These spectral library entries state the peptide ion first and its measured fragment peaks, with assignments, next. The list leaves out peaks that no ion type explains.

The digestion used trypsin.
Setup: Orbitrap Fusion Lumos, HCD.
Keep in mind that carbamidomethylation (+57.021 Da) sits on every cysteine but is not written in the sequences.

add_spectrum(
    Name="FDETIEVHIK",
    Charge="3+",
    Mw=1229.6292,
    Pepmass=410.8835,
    peak_list=[(86.097, 37, "Imm-L/I"), (102.055, 6, "Imm-E"), (110.072, 10, "Imm-H"), (120.081, 100, "Imm-F"), (129.103, 9, "y1-H2O"), (130.087, 6, "y1-NH3"), (147.113, 10, "y1"), (187.145, 11, "internal-TI-CO"), (197.129, 4, "internal-TI-H2O"), (215.140, 4, "internal-TI"), (217.083, 15, "internal-DE-CO"), (223.156, 4, "internal-HI-CO"), (235.108, 11, "a2"), (237.135, 4, "internal-VH"), (245.078, 11, "internal-DE"), (251.151, 7, "internal-HI"), (260.198, 6, "y2"), (263.103, 8, "b2"), (328.115, 5, "internal-DET-H2O"), (346.125, 4, "internal-DET"), (348.168, 4, "internal-EVH-H2O"), (366.178, 10, "internal-EVH"), (397.257, 10, "y3"), (479.263, 6, "internal-IEVH"), (496.325, 10, "y4"), (607.358, 5, "y5-H2O"), (625.368, 20, "y5"), (738.452, 8, "y6"), (839.499, 8, "y7")]
)
Probability correct: 0.99